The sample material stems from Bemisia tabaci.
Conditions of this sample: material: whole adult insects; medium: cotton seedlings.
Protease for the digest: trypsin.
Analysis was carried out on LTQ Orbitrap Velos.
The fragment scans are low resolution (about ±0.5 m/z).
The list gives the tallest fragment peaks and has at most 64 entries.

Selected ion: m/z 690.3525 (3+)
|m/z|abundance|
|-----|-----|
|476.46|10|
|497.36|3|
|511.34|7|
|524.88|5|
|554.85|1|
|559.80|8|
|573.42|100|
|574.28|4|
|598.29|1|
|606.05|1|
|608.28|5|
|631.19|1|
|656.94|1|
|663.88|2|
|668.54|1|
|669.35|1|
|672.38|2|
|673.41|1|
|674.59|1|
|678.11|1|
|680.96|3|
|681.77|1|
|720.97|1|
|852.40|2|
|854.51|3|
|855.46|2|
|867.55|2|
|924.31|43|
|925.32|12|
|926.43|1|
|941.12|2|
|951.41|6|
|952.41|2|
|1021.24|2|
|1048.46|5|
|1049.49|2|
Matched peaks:
  854.51 y7
  951.41 y8
  476.46 y8++
  1048.46 y9
  524.88 y9++
  573.42 y10++
  941.12 y16++
  924.31 b8
  1021.24 b9
  511.34 b9++
  608.28 b11++
  855.46 y7 isotope
  925.32 b8 isotope
  952.41 y8 isotope
  1049.49 y9 isotope
Top candidate: GMFGRDPYPPPPPPQFLR
Assignment confidence: 90%
Modifications: none
Formula: C98H141N25O23S
Explained intensity: 83%
Backbone bonds with an ion: 5 of 17
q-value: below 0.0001
Protein's organism: Bemisia tabaci
Residues whose order the peaks leave open: G1-M2, F3-Y8, P12-R18